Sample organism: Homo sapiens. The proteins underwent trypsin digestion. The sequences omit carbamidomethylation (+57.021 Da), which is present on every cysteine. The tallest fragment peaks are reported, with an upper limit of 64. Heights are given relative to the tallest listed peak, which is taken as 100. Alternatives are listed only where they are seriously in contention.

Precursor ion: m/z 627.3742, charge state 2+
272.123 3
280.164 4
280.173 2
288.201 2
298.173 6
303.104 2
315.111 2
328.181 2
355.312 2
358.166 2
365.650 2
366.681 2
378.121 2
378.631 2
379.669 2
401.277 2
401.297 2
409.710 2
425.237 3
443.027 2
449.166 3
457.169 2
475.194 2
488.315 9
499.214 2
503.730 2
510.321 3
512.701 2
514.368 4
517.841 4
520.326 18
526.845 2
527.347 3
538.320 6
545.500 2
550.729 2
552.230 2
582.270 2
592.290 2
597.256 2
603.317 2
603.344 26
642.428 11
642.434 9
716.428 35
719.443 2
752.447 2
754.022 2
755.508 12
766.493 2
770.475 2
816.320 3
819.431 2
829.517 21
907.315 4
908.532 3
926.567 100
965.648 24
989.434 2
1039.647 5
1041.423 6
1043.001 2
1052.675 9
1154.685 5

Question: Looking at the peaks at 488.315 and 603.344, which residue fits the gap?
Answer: The gap is 115.029, which matches aspartate (D), residue mass 115.027.

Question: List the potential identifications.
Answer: VDLPLIDSLIR
Chance of being right: 99%

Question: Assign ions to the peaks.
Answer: 288.201: y2; 328.181: b3; 425.237: b4; 488.315: y4; 520.326: y9(2+); 538.320: b5; 603.344: y5; 716.428: y6; 829.517: y7; 926.567: y8; 1039.647: y9; 1154.685: y10

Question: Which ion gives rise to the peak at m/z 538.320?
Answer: Identity of m/z 538.320: b5 - the first 5 residues (VDLPL), charge 1+.

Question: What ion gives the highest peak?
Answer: Peak m/z 926.567 -> y8: the last 8 residues (PLIDSLIR), charge 1+.